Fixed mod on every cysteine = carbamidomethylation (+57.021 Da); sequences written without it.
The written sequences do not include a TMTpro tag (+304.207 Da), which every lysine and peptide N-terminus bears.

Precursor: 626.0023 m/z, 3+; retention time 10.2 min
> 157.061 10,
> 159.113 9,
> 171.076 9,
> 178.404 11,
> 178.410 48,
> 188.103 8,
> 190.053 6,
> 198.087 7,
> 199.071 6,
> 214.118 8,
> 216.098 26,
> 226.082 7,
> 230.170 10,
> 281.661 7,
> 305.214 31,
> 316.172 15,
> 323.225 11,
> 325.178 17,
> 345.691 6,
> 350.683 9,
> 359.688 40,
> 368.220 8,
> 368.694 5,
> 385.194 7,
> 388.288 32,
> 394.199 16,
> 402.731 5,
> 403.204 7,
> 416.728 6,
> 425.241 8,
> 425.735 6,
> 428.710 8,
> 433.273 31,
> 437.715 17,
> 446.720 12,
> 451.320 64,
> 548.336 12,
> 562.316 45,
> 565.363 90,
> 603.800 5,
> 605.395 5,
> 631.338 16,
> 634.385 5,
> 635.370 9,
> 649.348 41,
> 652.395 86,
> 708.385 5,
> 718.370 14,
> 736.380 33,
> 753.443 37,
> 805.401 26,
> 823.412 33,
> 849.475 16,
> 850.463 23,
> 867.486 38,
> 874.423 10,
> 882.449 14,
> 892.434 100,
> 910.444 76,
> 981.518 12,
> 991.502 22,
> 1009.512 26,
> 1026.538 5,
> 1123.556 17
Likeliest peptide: QESSSSVNTSNK
How sure: 99%
Elemental formula: C64[13C]14H132N18[15N]4O30
Explained intensity: 73%
Neutral mass: 1874.985 Da
Marked peaks: 892.434 (b6-H2O), 565.363 (y2), 652.395 (y3), 910.444 (b6), 451.320 (y1), 562.316 (b2), 649.348 (b3), 867.486 (y5), 753.443 (y4), 823.412 (b5), 736.380 (b4), 305.214 (intact tag), 433.273 (b1), 805.401 (b5-H2O), 1009.512 (b7), 216.098 (internal-NT), 850.463 (y5-NH3), 991.502 (b7-H2O), 1123.556 (b8), 631.338 (b3-H2O), 849.475 (y5-H2O), 882.449 (a6), 718.370 (b4-H2O), 981.518 (a7), 548.336 (y2-NH3), 635.370 (y3-NH3), 425.241 (y5-H2O^2+), 368.220 (y4-H2O^2+), 188.103 (internal-NT-CO), 214.118 (internal-VN), 198.087 (internal-NT-H2O), 425.735 (y5-NH3^2+), 708.385 (a4), 634.385 (y3-H2O)

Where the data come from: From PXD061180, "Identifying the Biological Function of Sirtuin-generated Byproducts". The sample was sourced from Homo sapiens. Sample conditions: strain: HCT116; material: cell lysate; extract: soluble fraction after 48-58 °C heat gradient; multiplexed treatments: water control, O-acetyl-ADP-ribose, ADP-ribose, nicotinamide, NAD, AMP (1 mM each). Digestion of the proteins employed trypsin. Mass spectrometer Orbitrap Fusion Lumos, fragmentation HCD.